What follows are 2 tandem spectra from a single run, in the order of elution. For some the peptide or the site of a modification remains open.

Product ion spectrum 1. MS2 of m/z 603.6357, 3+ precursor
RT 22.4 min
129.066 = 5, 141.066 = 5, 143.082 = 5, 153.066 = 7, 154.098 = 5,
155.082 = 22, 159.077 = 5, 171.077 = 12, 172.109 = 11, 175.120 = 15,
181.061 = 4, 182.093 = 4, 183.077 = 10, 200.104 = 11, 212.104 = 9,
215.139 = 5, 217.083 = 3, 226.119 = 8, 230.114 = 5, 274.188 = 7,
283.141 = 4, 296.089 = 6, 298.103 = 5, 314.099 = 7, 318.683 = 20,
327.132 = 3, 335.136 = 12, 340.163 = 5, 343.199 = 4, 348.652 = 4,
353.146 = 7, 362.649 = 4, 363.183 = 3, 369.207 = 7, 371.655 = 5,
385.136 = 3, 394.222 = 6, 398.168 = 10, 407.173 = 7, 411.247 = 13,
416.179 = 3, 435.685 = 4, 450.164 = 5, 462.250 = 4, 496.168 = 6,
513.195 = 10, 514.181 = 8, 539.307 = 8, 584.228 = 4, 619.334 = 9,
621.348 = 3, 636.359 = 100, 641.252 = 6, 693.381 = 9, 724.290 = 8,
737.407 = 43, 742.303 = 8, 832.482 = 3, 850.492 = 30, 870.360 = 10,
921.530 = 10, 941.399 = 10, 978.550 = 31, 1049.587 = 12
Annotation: none
Putative IDs: none found

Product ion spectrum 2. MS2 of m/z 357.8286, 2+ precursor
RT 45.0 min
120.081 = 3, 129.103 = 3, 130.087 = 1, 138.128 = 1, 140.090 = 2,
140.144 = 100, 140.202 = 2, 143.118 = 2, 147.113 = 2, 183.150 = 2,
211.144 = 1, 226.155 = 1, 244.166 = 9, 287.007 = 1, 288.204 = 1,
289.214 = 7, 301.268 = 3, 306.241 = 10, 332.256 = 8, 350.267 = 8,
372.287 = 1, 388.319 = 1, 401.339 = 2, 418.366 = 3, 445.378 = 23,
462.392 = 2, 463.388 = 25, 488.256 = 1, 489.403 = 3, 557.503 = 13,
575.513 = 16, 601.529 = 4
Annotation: none
Putative IDs: unassigned

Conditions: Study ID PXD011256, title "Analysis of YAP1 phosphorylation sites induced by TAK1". The sample analysed here came from Homo sapiens. Sample details: strain: HEK293T; material: cells; genotype: Flag-YAP with HA-TAK1 kinase-dead overexpression; extract: anti-Flag immunoprecipitate (YAP). enzyme=trypsin. Acquisition: HCD on LTQ Orbitrap Elite.